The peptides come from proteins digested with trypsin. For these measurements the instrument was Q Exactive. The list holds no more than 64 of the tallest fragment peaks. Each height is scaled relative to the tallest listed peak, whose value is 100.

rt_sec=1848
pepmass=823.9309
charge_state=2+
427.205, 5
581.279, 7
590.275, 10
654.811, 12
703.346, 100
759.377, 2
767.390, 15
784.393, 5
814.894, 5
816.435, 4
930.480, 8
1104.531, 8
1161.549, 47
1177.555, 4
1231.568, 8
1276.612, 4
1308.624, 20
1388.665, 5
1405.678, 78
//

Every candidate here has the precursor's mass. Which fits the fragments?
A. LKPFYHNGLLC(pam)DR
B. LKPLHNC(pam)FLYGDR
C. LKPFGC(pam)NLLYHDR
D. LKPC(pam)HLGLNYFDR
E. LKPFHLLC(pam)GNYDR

LKPFGC(pam)NLLYHDR, listed as C. Counting the matched b and y ions gives 7 for A, 5 for B, 12 for C, 5 for D and 7 for E.

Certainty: 0.90
Interpreted peaks:
427.205	y3
581.279	y9 2+
590.275	y4
654.811	y10 2+
703.346	y5
767.390	y12 2+
816.435	y6
930.480	y7
1104.531	y8
1161.549	y9
1308.624	y10
1388.665	y11-NH3
1405.678	y11